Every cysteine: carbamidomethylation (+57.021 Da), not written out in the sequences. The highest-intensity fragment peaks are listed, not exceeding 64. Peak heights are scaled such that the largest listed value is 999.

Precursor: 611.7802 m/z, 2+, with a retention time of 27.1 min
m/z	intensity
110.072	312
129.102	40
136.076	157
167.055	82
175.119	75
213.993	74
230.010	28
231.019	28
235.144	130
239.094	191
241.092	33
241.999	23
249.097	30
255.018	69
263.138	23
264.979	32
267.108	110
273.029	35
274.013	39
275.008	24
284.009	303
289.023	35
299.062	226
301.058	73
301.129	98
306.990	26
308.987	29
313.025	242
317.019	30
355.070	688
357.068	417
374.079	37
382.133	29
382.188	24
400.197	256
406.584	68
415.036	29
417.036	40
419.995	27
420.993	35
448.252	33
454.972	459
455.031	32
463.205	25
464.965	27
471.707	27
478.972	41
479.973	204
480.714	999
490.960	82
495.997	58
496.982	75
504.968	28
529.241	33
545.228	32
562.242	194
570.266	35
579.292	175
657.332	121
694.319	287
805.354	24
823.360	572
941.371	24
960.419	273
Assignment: VYHEDMTATR (almost certain)
Modifications: none; Formula: C51H79N15O18S; Monoisotopic mass: 1221.5448 Da; Precursor mass error: +0.8 ppm; Share of listed intensity explained: 48%; Bond coverage: 7 of 9; Source protein: Polyamine deacetylase HDAC10 (HDAC10, Q969S8); Position in protein: 6-15; Organism: Homo sapiens; Residues the ladder does not order: T7-T9
Identified fragments: 110.072 (imm. H), 136.076 (imm. Y), 175.119 (y1), 235.144 (a2), 249.097 (HE-H2O internal), 263.138 (b2), 267.108 (HE internal), 301.129 (YH internal), 382.133 (HED internal), 382.188 (b3-H2O), 400.197 (b3), 448.252 (y4), 471.707 (y8-H2O++), 480.714 (y8++), 529.241 (b4), 562.242 (y9++), 579.292 (y5), 694.319 (y6), 805.354 (y7-H2O), 823.360 (y7), 960.419 (y8)

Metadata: The sample analysed here came from Homo sapiens. Fragmentation method: HCD.